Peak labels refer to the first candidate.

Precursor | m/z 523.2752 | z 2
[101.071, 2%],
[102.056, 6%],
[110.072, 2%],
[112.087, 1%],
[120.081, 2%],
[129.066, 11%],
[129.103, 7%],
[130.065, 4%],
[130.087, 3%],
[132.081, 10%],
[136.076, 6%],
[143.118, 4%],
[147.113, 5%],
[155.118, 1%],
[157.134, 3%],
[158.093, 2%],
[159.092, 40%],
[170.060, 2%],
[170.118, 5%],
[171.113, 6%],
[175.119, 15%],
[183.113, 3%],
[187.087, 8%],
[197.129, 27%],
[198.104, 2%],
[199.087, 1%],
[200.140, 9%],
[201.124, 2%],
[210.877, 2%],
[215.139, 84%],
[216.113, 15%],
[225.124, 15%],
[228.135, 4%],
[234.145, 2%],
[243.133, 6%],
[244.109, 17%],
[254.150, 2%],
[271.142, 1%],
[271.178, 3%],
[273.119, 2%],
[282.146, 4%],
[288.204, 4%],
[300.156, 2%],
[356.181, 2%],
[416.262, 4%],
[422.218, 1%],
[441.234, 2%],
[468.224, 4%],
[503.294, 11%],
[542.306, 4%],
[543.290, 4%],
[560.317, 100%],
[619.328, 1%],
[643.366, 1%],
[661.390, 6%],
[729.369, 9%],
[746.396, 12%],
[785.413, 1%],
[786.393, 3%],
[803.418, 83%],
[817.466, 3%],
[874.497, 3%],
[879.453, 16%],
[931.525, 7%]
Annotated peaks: 175.119 [y1 +R] | 288.204 [y2 +I] | 416.262 [y3 +Q] | 503.294 [y4 +S] | 560.317 [y5 +G] | 746.396 [y6 +W] | 803.418 [y7 +G] | 243.133 [b2 +EI] | 300.156 [b3 +G] | 158.093 [y1-17] | 271.178 [y2-17] | 542.306 [y5-18] | 543.290 [y5-17] | 729.369 [y6-17] | 785.413 [y7-18] | 786.393 [y7-17] | 225.124 [b2-18] | 282.146 [b3-18] | 468.224 [b4-18] | 102.056 [a1] | 215.139 [a2] | 143.118 [internal IG-28] | 171.113 [internal IG] | 216.113 [internal GW-28] | 244.109 [internal GW] | 273.119 [internal GSQ] | 101.071 [Imm-Q] | 112.087 [Imm-R-17] | 159.092 [Imm-W]
Putative peptide: EIGWGSQIR
Confidence: 99%
Could also be: none found
Mods: none; Chemical formula: C46H72N14O14; Intensity explained: 73%; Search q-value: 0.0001; Protein match: Peptide chain release factor 2 (prfB, P28367); Location: 315-323; Measured neutral mass: 1044.536 Da

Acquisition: Organism: Bacillus subtilis subsp. subtilis str. 168. Sample conditions: strain: 168. Peptides were produced with trypsin as the protease. The mass spectrometer was Q Exactive.